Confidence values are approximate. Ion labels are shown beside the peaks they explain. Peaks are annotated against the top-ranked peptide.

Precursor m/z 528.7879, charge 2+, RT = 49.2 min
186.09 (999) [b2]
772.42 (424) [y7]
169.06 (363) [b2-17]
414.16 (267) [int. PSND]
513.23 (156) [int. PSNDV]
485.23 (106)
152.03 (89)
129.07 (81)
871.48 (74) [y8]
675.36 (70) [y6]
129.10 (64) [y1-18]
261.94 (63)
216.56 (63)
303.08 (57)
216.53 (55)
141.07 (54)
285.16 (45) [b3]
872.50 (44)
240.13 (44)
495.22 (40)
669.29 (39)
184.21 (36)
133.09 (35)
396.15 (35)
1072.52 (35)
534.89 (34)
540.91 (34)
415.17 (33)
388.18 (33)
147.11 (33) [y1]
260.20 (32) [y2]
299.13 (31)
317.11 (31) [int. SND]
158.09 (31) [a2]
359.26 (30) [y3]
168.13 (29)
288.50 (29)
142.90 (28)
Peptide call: GQVPSNDVLK
Confidence: 99%
Modifications: none
Elemental formula: C45H77N13O16
Precursor error: +0.1 ppm
Matched intensity: 70%
Source protein: Acetyl-CoA carboxylase (CUT6, A0A9P8NP38)
Order taken from the database: G1-Q2, S5-D7

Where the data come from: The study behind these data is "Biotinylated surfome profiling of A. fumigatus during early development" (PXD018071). This one is from Aspergillus fumigatus CEA10. Experimental condition: strain: CEA10; extract: SDS buffer extract. For digestion, trypsin was used. The peptides were measured on Q Exactive HF.